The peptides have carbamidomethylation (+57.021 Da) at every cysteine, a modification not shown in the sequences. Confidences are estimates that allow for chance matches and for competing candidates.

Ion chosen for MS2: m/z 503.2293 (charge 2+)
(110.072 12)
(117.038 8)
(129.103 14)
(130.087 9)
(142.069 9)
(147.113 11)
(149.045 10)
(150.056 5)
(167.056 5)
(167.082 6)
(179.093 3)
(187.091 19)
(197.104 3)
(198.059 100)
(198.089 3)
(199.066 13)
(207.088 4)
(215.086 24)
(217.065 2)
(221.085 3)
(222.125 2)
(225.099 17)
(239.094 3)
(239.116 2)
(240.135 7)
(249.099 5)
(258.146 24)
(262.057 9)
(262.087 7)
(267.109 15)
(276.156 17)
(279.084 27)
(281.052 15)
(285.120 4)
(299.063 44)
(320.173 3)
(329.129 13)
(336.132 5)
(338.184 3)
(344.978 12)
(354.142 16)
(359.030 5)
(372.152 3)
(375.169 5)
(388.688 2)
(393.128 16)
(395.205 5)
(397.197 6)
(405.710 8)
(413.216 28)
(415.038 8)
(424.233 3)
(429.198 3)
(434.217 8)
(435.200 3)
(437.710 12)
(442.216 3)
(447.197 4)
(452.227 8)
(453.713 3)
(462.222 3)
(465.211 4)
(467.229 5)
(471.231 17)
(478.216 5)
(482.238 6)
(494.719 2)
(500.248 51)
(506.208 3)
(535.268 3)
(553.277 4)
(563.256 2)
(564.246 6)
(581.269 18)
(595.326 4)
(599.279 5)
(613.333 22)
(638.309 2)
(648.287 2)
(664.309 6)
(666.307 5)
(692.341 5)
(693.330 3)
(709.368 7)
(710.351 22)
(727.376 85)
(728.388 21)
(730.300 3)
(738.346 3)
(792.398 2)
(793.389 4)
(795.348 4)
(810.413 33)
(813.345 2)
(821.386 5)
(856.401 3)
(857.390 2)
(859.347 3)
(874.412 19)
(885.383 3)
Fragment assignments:
- imm(H), 110.072
- y1-H2O, 129.103
- y1-NH3, 130.087
- y1, 147.113
- b2-CH4SO, 215.086
- y2-H2O, 258.146
- y2, 276.156
- b2, 279.084
- int LSH-H2O, 320.173
- b3-CH4SO, 329.129
- int SHE-H2O, 336.132
- int LSH, 338.184
- int SHE, 354.142
- int M[Oxidation]NL, 375.169
- b3, 393.128
- y3-H2O, 395.205
- y7-CH4SO++, 405.710
- y3, 413.216
- y7-NH3++, 429.198
- y7++, 437.710
- b4-CH4SO, 442.216
- int NLSH, 452.227
- int LSHE, 467.229
- precursor-CH4SO++, 471.231
- a4, 478.216
- y4-H2O, 482.238
- precursor-NH3++, 494.719
- y4, 500.248
- b4, 506.208
- y5-H2O, 595.326
- y5, 613.333
- b6-CH4SO, 666.307
- y6-H2O, 709.368
- y6-NH3, 710.351
- y6, 727.376
- b6, 730.300
- b7-CH4SO, 795.348
- y7-CH4SO, 810.413
- y7-H2O, 856.401
- y7-NH3, 857.390
- b7, 859.347
- y7, 874.412
Proposed sequence: MM[Oxidation]NLSHEK
Probability correct: 99%
Elemental formula: C40H68N12O14S2
From protein: Tyrosine-protein kinase BTK (BTK, Q06187)
Neutral mass: 1004.444 Da
Stretches of unproven order: none

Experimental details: The specimen is from Homo sapiens. The fragmentation method was HCD.